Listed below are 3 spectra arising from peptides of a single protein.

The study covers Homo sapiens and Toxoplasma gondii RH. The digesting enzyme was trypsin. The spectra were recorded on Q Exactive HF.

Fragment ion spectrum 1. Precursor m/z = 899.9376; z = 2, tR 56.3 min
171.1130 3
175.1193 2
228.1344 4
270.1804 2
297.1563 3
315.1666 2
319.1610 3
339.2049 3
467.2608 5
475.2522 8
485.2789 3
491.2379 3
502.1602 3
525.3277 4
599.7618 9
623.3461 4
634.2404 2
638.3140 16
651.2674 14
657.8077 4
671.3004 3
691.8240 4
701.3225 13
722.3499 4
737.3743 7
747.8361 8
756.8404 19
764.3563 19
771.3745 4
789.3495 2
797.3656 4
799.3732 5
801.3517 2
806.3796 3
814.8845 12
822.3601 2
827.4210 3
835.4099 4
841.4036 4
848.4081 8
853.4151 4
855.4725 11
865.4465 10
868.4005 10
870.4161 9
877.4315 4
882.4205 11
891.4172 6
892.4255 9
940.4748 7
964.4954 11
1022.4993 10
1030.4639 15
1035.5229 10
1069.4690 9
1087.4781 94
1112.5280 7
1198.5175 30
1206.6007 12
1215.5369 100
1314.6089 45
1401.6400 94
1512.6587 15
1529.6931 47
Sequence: AVVQSVQGEHLC(cam)NAMR, probability 99%
Matched peaks: 171.1130 (b2), 175.1193 (y1), 228.1344 (int VQ), 270.1804 (b3), 297.1563 (int VQS-H2O), 315.1666 (int VQS), 467.2608 (b5-H2O), 485.2789 (b5), 491.2379 (y4), 599.7618 (y10-NH3 2+), 634.2404 (y5-NH3), 651.2674 (y5), 657.8077 (y11 2+), 701.3225 (y12 2+), 756.8404 (y13-NH3 2+), 764.3563 (y6), 806.3796 (y14-NH3 2+), 814.8845 (y14 2+), 891.4172 (parent-NH3 2+), 1030.4639 (y8), 1035.5229 (b10), 1069.4690 (y9-H2O), 1087.4781 (y9), 1198.5175 (y10-NH3), 1215.5369 (y10), 1314.6089 (y11), 1401.6400 (y12), 1512.6587 (y13-NH3), 1529.6931 (y13)

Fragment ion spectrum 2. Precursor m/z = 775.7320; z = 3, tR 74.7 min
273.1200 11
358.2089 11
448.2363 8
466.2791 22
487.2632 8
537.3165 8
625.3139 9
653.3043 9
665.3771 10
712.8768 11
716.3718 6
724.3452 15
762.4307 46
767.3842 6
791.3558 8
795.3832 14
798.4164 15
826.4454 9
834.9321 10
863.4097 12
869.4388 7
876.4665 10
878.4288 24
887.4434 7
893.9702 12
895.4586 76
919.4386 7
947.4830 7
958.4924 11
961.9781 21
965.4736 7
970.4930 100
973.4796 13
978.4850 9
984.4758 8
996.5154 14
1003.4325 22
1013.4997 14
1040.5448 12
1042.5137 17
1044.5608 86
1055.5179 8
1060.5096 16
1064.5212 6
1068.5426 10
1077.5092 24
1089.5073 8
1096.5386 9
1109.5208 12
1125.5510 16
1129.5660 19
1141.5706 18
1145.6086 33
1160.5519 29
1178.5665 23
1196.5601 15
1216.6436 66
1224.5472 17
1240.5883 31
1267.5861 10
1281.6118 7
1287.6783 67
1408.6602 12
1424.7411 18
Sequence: SAGGIPSSPFHAATPANPGAAPPPR, probability 99%
Matched peaks: 273.1200 (b4), 466.2791 (y4), 537.3165 (y5), 625.3139 (int PFHAAT), 653.3043 (int PSSPFH), 665.3771 (y7), 712.8768 (y15 2+), 762.4307 (y8), 834.9321 (y17 2+), 869.4388 (y18-H2O 2+), 876.4665 (y9), 961.9781 (y20-NH3 2+), 970.4930 (y20 2+), 1044.5608 (y11), 1109.5208 (b12), 1145.6086 (y12), 1216.6436 (y13), 1281.6118 (b14), 1287.6783 (y14), 1424.7411 (y15)

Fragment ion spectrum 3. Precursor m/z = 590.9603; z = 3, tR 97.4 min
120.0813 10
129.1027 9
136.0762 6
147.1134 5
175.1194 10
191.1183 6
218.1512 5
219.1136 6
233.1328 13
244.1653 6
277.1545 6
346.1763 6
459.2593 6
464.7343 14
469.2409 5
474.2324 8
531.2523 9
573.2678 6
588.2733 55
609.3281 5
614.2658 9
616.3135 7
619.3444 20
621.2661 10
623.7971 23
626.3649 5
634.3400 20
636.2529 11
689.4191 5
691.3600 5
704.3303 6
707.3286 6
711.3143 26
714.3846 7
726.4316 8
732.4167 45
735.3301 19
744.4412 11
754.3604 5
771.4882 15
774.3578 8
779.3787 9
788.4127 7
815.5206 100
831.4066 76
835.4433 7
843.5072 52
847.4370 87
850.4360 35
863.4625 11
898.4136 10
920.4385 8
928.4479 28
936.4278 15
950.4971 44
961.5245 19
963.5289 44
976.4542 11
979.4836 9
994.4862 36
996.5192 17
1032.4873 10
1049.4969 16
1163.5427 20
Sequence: M(ox)LPLHNLSNFGGPSDR, probability 99%
Matched peaks: 120.0813 (imm F), 175.1194 (y1), 233.1328 (a2), 474.2324 (y4), 531.2523 (y5), 573.2678 (y11-H2O 2+), 588.2733 (y6), 735.3301 (y7), 835.4433 (b7), 936.4278 (y9), 1032.4873 (y10-NH3), 1049.4969 (y10), 1163.5427 (y11)
Likely co-fragmented peptide: LLYRPTVPPLC(cam)QDAK (3+, m/z 590.99): 147.1134 (y1), 218.1512 (y2), 621.2661 (y5), 744.4412 (b6), 831.4066 (y7), 843.5072 (b7)

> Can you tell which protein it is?
Putative transport protein Sec24 (BN1205_027670, B9PS36, Toxoplasma gondii).

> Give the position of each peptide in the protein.
SAGGIPSSPFHAATPANPGAAPPPR (95-119), MLPLHNLSNFGGPSDR (840-855), AVVQSVQGEHLCNAMR (937-952).

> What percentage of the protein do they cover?
6% (57 of 1019 residues).